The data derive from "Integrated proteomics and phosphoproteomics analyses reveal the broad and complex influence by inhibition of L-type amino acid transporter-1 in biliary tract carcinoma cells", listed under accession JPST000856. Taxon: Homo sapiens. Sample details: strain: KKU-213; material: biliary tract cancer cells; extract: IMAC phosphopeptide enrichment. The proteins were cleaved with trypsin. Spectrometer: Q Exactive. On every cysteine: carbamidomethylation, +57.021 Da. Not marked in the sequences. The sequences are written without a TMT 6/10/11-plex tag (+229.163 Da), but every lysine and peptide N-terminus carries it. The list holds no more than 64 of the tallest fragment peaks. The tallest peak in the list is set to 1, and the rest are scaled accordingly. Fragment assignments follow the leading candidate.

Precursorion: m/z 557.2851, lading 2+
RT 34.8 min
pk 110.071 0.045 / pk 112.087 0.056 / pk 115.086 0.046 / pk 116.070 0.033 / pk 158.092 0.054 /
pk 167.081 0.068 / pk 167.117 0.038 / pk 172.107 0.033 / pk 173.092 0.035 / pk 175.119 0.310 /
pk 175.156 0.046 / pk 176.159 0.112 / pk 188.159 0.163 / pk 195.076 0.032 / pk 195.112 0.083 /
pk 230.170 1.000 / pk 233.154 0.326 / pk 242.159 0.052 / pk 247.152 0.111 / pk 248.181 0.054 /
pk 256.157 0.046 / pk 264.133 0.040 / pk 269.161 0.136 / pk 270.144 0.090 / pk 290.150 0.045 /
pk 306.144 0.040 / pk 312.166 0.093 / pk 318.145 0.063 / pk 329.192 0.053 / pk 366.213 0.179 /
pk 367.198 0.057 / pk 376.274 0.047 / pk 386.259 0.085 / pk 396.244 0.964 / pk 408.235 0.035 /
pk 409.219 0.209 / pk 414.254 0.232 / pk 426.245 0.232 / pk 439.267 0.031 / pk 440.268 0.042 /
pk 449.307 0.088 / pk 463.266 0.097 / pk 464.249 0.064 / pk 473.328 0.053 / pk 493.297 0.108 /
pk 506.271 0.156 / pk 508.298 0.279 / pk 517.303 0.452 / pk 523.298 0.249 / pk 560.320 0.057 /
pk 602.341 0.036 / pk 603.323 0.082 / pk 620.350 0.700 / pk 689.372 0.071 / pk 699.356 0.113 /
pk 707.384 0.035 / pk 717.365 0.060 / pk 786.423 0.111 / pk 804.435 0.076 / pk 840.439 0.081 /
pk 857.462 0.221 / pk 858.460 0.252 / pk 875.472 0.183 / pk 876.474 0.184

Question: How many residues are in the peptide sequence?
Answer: The peptide is 8 residues long.

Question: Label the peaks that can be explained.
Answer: 175.119 y1 +R, 329.192 y3 +PG, 426.245 y4 +P, 523.298 y5 +P, 620.350 y6 +P, 158.092 y1-NH3, 312.166 y3-NH3, 408.235 y4-H2O, 409.219 y4-NH3, 506.271 y5-NH3, 603.323 y6-NH3, 689.372 y7-H3PO4, 396.244 b2-H3PO4, 493.297 b3-H3PO4, 508.298 parent-H3PO4^2, 112.087 imm(R-NH3), 230.170 intact tag

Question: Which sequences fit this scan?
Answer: PS[Phospho]PPPPGR, almost certain